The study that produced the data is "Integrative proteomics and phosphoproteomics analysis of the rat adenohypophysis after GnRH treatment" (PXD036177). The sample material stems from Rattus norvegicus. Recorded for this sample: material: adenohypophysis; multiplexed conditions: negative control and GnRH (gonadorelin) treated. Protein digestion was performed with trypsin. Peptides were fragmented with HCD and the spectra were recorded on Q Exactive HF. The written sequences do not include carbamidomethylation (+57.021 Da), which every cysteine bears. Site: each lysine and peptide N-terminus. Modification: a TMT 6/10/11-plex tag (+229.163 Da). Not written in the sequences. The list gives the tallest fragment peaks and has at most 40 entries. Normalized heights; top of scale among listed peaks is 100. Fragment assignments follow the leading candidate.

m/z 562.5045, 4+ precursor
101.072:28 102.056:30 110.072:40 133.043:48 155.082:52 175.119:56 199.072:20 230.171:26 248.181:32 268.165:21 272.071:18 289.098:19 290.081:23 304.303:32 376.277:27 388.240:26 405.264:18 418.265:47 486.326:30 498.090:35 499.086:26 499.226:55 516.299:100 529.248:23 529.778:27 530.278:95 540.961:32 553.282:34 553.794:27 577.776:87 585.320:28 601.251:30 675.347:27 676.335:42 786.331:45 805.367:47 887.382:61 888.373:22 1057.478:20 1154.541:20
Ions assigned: y1+ +R (175.12); y4+ +HCE (601.25); y6+ +GQ (786.33); y7+ +T (887.38); y9+ +GI (1057.48); y9++ (529.25); y10+ +P (1154.54); y10++ (577.78); b2+ +TG (388.24); b3+ +Q (516.30); b4+ +C (676.34); b5+ +E (805.37); PG internal (155.08); PGI internal (268.17); CE-H2O internal (272.07); QC internal (289.10); CE internal (290.08); Q immonium (101.07); E immonium (102.06); H immonium (110.07); C(cam) immonium (133.04); cleaved tag (230.17)
Best hit: TGQCECQPGITGQHCER
Match probability: 0.99
Order taken from the database: T1-G2, C6-Q7, G9-I10, G12-Q13, H14-E16